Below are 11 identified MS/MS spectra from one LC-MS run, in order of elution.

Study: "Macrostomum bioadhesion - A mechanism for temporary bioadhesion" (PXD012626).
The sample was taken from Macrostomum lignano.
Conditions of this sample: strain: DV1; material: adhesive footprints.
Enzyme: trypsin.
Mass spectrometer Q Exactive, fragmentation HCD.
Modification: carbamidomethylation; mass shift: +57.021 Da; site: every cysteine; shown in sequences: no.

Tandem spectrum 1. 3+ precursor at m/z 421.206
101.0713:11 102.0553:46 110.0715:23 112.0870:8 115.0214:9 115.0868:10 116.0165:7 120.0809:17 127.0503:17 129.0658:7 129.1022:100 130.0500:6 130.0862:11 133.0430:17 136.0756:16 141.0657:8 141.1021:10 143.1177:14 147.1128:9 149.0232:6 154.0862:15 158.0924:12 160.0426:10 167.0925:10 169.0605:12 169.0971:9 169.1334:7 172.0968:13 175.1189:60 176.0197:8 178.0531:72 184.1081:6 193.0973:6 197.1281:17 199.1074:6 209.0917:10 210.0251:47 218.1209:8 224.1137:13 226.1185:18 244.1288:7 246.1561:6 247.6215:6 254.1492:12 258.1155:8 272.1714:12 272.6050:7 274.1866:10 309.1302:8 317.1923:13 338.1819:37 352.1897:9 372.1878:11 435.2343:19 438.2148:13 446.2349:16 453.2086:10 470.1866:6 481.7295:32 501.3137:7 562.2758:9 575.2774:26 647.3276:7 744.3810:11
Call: EGISGDKEEAAR
Confidence: near certain
Molecular formula: C50H84N16O22 | Stretches of unproven order: E1-I3, G5-D6
Ions assigned:
a1: 102.0553
imm(R-NH3): 112.0870
y1-NH3: 158.0924
b2-H2O: 169.0605
y1: 175.1189
y2: 246.1561
y3: 317.1923
y6²⁺: 352.1897
y8²⁺: 438.2148
y4: 446.2349
y9²⁺: 481.7295
y5: 575.2774

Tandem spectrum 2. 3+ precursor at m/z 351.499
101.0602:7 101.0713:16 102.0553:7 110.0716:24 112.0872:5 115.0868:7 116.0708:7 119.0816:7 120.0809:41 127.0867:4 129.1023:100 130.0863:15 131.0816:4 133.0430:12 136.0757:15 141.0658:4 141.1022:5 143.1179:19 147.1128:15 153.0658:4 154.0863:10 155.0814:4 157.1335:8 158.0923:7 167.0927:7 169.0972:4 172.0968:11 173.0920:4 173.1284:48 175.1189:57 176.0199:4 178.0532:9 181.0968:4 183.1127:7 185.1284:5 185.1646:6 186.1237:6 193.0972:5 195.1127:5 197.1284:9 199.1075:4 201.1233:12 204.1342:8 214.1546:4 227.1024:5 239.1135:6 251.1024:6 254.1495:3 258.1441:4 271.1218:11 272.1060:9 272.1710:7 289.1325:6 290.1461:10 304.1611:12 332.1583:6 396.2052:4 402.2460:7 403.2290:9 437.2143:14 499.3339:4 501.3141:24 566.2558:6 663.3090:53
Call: TCKPEFDR
Confidence: near certain
Molecular formula: C44H69N13O15S | Stretches of unproven order: T1-C2
Ions assigned:
imm(E): 102.0553
imm(R-NH3): 112.0872
imm(F): 120.0809
imm(C(cam)): 133.0430
y1-NH3: 158.0923
y1: 175.1189
y2: 290.1461
y5²⁺: 332.1583
y6²⁺: 396.2052
y3: 437.2143
y4: 566.2558
y5: 663.3090

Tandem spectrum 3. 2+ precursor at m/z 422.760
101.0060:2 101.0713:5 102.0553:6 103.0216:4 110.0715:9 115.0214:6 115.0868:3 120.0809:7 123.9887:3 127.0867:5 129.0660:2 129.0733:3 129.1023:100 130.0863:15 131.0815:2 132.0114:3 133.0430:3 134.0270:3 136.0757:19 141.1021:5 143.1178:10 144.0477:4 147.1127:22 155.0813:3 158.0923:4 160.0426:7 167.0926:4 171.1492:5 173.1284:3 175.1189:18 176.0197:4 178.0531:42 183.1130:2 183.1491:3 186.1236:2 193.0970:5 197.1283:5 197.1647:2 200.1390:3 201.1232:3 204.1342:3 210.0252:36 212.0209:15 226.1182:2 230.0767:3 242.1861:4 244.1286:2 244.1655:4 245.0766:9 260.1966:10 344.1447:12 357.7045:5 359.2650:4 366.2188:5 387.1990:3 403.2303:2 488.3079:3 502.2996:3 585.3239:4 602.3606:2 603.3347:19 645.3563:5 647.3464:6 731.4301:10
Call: LKDEVLK
Confidence: very likely
Molecular formula: C38H69N9O12 | Stretches of unproven order: none
Ions assigned:
imm(E): 102.0553
y1-H2O: 129.1023
y1-NH3: 130.0863
y1: 147.1127
b2: 242.1861
y2: 260.1966
y6-NH3²⁺: 357.7045
y3: 359.2650
y6²⁺: 366.2188
y4: 488.3079
b5: 585.3239
y5: 603.3347
y6: 731.4301

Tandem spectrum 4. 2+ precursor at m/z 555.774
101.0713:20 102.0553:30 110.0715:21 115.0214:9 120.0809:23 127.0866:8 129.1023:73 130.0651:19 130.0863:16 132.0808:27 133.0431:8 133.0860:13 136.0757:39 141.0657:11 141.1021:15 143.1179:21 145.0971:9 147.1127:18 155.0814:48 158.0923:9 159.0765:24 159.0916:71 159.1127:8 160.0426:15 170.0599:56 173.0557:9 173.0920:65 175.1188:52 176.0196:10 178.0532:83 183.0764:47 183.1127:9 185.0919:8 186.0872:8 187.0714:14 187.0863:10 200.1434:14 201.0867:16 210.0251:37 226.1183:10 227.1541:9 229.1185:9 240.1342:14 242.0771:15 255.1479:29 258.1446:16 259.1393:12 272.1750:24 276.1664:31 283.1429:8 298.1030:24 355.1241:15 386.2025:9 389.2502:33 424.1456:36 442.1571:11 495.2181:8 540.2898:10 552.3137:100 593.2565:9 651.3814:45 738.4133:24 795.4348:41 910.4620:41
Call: EADGSVYITR
Confidence: near certain
Molecular formula: C47H75N13O18 | Stretches of unproven order: E1-A2
Ions assigned:
a1: 102.0553
imm(Y): 136.0757
y1-NH3: 158.0923
internal-AD-CO: 159.0765
internal-DG: 173.0557
a2: 173.0920
y1: 175.1188
b2-H2O: 183.0764
internal-AD: 187.0714
b2: 201.0867
y2-NH3: 259.1393
y2: 276.1664
b3-H2O: 298.1030
b4-H2O: 355.1241
y3: 389.2502
b5-H2O: 442.1571
y4: 552.3137
y5: 651.3814
y6: 738.4133
y7: 795.4348
y8: 910.4620

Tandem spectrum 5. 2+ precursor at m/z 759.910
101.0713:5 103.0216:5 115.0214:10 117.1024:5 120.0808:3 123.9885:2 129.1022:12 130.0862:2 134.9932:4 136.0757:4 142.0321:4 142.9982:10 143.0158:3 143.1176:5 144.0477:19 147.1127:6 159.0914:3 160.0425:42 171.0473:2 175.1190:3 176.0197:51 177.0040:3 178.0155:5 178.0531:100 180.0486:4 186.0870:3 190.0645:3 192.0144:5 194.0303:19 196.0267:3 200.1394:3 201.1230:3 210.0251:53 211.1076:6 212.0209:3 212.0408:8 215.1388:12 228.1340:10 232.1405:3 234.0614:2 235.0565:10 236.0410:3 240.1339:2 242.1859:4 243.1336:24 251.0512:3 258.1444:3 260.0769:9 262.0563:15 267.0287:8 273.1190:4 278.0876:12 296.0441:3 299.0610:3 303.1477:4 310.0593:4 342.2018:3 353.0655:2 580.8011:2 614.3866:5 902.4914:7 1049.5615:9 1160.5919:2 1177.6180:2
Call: IEVQFSSNPELKK
Confidence: very likely
Molecular formula: C68H111N17O22 | Stretches of unproven order: I1-E2, S6-N8, P9-K12
Ions assigned:
imm(Q): 101.0713
imm(F): 120.0808
y1-H2O: 129.1022
y1-NH3: 130.0862
y1: 147.1127
a2: 215.1388
b2: 243.1336
b3: 342.2018
y10-NH3²⁺: 580.8011
y5: 614.3866
y8: 902.4914
y9: 1049.5615
y10-NH3: 1160.5919
y10: 1177.6180

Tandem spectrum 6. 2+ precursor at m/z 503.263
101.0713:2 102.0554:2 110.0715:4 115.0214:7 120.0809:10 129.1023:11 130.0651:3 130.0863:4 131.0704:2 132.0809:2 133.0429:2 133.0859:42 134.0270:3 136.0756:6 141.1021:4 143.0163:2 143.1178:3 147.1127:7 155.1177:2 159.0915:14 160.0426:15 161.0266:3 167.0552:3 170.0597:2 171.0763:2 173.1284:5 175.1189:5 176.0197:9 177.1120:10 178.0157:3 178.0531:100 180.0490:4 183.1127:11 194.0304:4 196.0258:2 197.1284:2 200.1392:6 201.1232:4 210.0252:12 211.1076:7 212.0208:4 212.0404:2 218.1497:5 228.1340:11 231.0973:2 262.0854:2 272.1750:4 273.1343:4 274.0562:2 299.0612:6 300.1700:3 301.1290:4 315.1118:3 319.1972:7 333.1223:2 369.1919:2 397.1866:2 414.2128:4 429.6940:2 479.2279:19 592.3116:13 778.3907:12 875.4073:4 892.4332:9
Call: INWICTAK
Confidence: near certain
Molecular formula: C45H72N12O12S | Stretches of unproven order: none
Ions assigned:
y1-H2O: 129.1023
y1-NH3: 130.0863
imm(C(cam)): 133.0429
y1: 147.1127
imm(W): 159.0915
a2: 200.1392
y2-NH3: 201.1232
b2-NH3: 211.1076
y2: 218.1497
b2: 228.1340
internal-CTA-H2O: 315.1118
y3: 319.1972
internal-CTA: 333.1223
b3-NH3: 397.1866
b3: 414.2128
y4: 479.2279
y5: 592.3116
y6: 778.3907
y7-NH3: 875.4073
y7: 892.4332

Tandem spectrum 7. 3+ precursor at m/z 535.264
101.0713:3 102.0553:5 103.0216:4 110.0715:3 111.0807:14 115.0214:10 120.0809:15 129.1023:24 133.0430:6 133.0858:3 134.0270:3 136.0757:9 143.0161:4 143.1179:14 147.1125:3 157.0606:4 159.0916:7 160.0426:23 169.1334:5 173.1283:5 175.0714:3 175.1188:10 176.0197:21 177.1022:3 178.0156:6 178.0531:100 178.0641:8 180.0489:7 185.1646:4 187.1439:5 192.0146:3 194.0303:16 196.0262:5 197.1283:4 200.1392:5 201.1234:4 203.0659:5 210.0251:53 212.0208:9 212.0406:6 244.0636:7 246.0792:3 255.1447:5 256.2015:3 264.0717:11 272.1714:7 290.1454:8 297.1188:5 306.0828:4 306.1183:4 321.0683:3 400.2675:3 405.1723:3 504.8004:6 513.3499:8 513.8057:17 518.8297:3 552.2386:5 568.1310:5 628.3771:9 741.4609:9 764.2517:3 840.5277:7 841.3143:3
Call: CCCSPVVLDLKPR
Confidence: very likely
Molecular formula: C66H114N20O20S3 | Stretches of unproven order: C3-S4, P5-V6
Ions assigned:
a1: 133.0430
y1: 175.1188
y2-NH3: 255.1447
y2: 272.1714
b2: 321.0683
y3: 400.2675
y4: 513.3499
y9²⁺: 518.8297
b4: 568.1310
y5: 628.3771
y6: 741.4609
b6: 764.2517
y7: 840.5277

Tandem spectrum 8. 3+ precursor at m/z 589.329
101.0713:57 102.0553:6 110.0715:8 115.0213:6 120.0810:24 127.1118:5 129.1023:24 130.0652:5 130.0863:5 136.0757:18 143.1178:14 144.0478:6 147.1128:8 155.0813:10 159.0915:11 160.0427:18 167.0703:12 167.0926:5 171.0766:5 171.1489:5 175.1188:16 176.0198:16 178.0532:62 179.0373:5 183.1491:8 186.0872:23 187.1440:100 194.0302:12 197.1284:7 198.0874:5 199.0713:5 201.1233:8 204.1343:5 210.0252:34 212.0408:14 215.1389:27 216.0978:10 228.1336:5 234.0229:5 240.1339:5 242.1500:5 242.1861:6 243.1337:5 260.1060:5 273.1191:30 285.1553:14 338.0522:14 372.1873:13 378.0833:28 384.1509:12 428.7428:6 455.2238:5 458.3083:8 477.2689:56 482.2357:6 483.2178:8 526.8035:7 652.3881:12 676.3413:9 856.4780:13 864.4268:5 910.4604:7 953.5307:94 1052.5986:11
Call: TLQSGQVVPGFGHAVLR
Confidence: very likely
Molecular formula: C79H128N24O22 | Stretches of unproven order: T1-L2, Q3-V7, G10-F11, G12-H13, A14-L16
Ions assigned:
imm(Q): 101.0713
imm(H): 110.0715
imm(F): 120.0810
y1: 175.1188
a2: 187.1440
b2-H2O: 197.1284
b2: 215.1389
internal-QSG: 273.1191
internal-GQV: 285.1553
internal-SGQV: 372.1873
y8²⁺: 428.7428
y4: 458.3083
y9²⁺: 477.2689
y10²⁺: 526.8035
y6: 652.3881
y8: 856.4780
y9: 953.5307
y10: 1052.5986

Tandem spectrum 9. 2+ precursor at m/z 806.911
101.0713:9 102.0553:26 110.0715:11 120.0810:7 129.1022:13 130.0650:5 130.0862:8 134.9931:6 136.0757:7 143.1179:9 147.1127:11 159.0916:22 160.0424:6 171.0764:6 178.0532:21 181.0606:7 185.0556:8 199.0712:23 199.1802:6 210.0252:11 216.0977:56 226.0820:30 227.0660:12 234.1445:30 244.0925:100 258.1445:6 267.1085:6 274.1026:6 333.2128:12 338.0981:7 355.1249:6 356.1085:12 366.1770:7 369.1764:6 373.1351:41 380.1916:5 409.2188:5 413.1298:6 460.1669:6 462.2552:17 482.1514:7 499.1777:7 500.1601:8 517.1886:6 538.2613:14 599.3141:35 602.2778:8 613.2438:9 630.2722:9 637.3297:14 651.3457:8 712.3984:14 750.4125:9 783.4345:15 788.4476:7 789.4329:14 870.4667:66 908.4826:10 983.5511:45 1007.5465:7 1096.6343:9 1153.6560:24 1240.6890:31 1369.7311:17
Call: NEESGLISALHEVSK
Confidence: near certain
Molecular formula: C68H113N19O26 | Stretches of unproven order: N1-E2
Ions assigned:
imm(E): 102.0553
imm(H): 110.0715
y1-H2O: 129.1022
y1-NH3: 130.0862
y1: 147.1127
a2: 216.0977
b2-H2O: 226.0820
b2-NH3: 227.0660
y2: 234.1445
b2: 244.0925
internal-SGL: 258.1445
internal-HE: 267.1085
internal-ESG: 274.1026
y3: 333.2128
b3-H2O: 355.1249
b3-NH3: 356.1085
internal-HEV: 366.1770
b3: 373.1351
internal-LHE: 380.1916
internal-SALH: 409.2188
b4: 460.1669
y4: 462.2552
b5-H2O: 499.1777
b5-NH3: 500.1601
b5: 517.1886
y5: 599.3141
a6: 602.2778
b6-NH3: 613.2438
b6: 630.2722
y6: 712.3984
y7: 783.4345
y8: 870.4667
y9: 983.5511
y10: 1096.6343
y11: 1153.6560
y12: 1240.6890
y13: 1369.7311

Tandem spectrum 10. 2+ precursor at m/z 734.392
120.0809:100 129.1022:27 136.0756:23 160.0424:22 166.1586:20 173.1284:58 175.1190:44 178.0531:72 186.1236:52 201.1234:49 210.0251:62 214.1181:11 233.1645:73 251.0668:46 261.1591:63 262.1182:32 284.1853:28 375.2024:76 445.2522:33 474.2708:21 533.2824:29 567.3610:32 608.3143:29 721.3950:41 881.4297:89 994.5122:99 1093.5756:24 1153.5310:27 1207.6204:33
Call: LFNVLCLYGNVR
Confidence: near certain
Molecular formula: C67H106N18O17S | Stretches of unproven order: L1-F2, G9-V11
Ions assigned:
imm(F): 120.0809
imm(Y): 136.0756
y1: 175.1190
internal-NV-CO: 186.1236
internal-NV: 214.1181
a2: 233.1645
b2: 261.1591
internal-FN: 262.1182
b3: 375.2024
y4: 445.2522
b4: 474.2708
y5: 608.3143
y6: 721.3950
y7: 881.4297
y8: 994.5122
y9: 1093.5756
y10: 1207.6204

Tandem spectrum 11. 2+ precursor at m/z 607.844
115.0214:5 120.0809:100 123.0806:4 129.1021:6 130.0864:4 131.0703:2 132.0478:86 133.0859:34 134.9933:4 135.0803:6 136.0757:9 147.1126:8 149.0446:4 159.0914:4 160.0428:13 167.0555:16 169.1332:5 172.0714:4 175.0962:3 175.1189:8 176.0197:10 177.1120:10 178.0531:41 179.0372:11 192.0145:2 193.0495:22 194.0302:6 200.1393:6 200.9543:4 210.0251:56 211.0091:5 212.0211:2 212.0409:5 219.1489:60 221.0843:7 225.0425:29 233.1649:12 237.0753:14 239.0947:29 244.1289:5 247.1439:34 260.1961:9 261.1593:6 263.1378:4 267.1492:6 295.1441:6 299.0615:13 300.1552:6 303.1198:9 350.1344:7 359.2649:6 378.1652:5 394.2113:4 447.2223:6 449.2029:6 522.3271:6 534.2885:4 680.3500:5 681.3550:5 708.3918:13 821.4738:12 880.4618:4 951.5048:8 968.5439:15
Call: VFFLADYVLK
Confidence: near certain
Molecular formula: C62H91N11O14 | Stretches of unproven order: V1-F2, A5-D6
Ions assigned:
imm(F): 120.0809
y1-H2O: 129.1021
y1-NH3: 130.0864
imm(Y): 136.0757
y1: 147.1126
a2: 219.1489
b2: 247.1439
y2: 260.1961
internal-LAD: 300.1552
internal-ADY: 350.1344
y3: 359.2649
internal-DYV: 378.1652
b3: 394.2113
internal-FLAD: 447.2223
internal-ADYV: 449.2029
y4: 522.3271
y6: 708.3918
y7: 821.4738
y8: 968.5439